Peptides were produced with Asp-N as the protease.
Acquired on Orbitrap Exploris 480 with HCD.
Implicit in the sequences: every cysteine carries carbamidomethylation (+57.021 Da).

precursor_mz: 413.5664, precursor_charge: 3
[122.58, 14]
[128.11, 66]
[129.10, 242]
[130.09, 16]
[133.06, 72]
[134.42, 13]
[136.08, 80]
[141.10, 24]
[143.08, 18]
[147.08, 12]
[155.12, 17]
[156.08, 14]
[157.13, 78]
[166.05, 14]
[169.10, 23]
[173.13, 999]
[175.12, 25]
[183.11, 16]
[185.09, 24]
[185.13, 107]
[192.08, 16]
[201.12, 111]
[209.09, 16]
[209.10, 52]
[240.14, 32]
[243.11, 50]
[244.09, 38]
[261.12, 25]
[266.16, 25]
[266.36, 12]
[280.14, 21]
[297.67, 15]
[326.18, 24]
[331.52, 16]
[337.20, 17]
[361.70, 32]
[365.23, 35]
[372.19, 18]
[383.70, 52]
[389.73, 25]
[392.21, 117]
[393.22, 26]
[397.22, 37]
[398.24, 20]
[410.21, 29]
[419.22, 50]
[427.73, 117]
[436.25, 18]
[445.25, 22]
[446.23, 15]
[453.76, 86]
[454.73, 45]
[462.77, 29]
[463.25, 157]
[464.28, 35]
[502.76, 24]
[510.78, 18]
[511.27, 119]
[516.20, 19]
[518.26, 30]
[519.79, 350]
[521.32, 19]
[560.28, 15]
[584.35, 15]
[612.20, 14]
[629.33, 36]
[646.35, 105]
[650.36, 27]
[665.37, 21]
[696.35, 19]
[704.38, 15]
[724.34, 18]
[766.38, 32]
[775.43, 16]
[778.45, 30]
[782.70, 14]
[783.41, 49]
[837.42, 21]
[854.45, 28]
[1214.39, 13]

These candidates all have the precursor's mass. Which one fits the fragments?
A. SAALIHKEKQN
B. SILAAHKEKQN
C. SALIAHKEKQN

Option B. Compare the matched b and y ions: 6 for A, 11 for B and 8 for C.

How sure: near certain
Annotation: 133.06 y_1 +N, 261.12 y_2 +Q, 518.26 y_4 +EK, 646.35 y_5 +K, 783.41 y_6 +H, 392.21 y_6^2, 854.45 y_7 +A, 427.73 y_7^2, 463.25 y_8^2 +A, 519.79 y_9^2 +L, 201.12 b_2 +SI, 243.11 y_2-H2O, 244.09 y_2-NH3, 372.19 y_3-NH3, 629.33 y_5-NH3, 766.38 y_6-NH3, 383.70 y_6-NH3^2, 837.42 y_7-NH3, 419.22 y_7-NH3^2, 454.73 y_8-NH3^2, 510.78 y_9-H2O^2, 511.27 y_9-NH3^2, 183.11 b_2-H2O, 173.13 a_2, 143.08 int(AA), 157.13 int(LA-CO), 185.13 int(LA), 209.10 int(AH), 266.16 int(HK), 280.14 int(AAH), 337.20 int(AHK), 393.22 int(LAAH)